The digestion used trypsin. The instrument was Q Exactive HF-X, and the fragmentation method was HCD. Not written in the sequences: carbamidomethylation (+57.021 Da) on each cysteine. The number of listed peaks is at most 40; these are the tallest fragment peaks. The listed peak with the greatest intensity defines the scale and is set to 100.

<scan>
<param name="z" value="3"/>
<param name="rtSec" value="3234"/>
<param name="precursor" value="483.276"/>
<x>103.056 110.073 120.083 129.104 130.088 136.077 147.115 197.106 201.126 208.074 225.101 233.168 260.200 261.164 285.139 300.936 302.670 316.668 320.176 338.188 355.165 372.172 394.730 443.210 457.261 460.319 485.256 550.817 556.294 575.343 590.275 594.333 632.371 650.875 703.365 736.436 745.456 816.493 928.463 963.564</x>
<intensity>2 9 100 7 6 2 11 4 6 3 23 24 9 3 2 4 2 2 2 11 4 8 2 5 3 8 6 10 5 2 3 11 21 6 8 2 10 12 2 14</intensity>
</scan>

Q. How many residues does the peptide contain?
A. 13 residues.

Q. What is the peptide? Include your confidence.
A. FLSHFALGDSLIK
How sure: good, 90%
Runners-up: FISHFALGDSLIK (speculative, 5%)
The I/L forms fit the peaks equally well.

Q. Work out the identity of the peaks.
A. {"Imm-H": 110.07, "Imm-F": 120.08, "y1-H2O": 129.10, "y1-NH3": 130.09, "y1": 147.12, "internal SH-CO": 197.11, "internal LS": 201.13, "internal SH": 225.10, "a2": 233.17, "y2": 260.20, "b2": 261.16, "internal HF": 285.14, "b5++": 316.67, "internal LSH-H2O": 320.18, "internal LSH": 338.19, "internal SHF": 372.17, "internal SHFA": 443.21, "a4": 457.26, "y4": 460.32, "b4": 485.26, "y10++": 550.82, "y5": 575.34, "y11++": 594.33, "y6": 632.37, "y12++": 650.88, "b6": 703.37, "y7": 745.46, "y8": 816.49, "y9": 963.56}

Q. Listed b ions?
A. b2, b4, b5 and b6.

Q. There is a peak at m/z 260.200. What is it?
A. What appears at m/z 260.200 is y2, namely the last 2 residues (IK), charge 1+.

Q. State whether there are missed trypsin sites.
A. Zero.

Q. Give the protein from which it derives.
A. Octanoyl-[GcvH]:protein N-octanoyltransferase (lipL, A0AAW9K9E8, Carnobacterium maltaromaticum), residues 29 to 41 (not unique: other genes encoding it, 1).